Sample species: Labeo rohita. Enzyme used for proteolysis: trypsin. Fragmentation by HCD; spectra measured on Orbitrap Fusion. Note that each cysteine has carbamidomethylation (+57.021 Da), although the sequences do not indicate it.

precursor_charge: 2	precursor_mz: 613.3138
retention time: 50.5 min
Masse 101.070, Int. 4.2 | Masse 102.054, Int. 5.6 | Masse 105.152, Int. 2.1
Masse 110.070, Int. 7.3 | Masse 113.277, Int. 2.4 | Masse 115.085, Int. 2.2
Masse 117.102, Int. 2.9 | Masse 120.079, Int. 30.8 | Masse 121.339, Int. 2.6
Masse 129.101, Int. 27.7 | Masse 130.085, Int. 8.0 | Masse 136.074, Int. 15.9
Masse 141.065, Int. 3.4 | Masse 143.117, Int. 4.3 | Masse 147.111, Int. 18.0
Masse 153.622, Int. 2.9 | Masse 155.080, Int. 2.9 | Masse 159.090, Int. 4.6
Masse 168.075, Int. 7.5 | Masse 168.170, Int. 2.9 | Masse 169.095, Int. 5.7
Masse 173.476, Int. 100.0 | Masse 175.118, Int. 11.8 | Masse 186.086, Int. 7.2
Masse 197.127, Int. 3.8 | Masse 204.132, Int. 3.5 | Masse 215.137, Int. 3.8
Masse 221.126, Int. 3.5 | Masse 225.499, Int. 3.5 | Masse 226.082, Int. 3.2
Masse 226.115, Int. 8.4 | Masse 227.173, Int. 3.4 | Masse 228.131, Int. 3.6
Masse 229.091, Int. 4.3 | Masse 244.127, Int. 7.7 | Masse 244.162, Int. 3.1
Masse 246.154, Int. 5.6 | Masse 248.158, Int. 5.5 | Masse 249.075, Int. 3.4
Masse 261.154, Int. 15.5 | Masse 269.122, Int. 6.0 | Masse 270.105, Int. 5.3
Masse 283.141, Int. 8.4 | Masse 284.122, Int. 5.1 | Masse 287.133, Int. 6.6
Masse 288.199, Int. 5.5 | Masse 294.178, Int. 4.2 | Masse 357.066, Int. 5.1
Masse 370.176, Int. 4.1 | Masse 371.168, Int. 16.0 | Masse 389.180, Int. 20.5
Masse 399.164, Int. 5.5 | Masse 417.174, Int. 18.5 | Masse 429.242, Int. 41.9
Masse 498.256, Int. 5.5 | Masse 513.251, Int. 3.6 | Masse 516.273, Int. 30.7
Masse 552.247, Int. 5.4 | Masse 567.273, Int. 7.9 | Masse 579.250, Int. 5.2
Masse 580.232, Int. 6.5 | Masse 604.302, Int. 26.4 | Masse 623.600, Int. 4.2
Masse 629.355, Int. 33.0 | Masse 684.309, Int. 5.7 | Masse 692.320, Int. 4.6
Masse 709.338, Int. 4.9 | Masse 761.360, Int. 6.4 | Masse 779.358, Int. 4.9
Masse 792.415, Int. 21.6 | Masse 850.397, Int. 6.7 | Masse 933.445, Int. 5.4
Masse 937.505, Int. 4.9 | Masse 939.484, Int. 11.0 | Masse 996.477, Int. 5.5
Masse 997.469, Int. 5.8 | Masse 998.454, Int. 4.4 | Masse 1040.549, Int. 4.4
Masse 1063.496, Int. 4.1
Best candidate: QGTFYLSPANK
Chance of being right: 99%
PTMs: none | Formula: C56H84N14O17 | Theoretical neutral mass: 1224.6139 Da | Bonds covered: 8 of 10 | Precursor neutral mass: 1224.613 Da | Order not shown by the fragments: Q1-G2, P8-A9
Labelled peaks: 429.242 = y4, 629.355 = y6, 120.079 = F immonium, 516.273 = y5, 129.101 = y1-H2O, 604.302 = prec-H2O²⁺, 792.415 = y7, 417.174 = b4-NH3, 147.111 = y1, 136.074 = Y immonium, 261.154 = y2, 939.484 = y8, 130.085 = y1-NH3, 244.127 = y2-NH3, 168.075 = b2-H2O, 186.086 = b2, 287.133 = b3, 580.232 = b5-NH3, 269.122 = b3-H2O, 169.095 = internal PA, 270.105 = b3-NH3, 579.250 = b5-H2O, 779.358 = b7-H2O, 101.070 = a1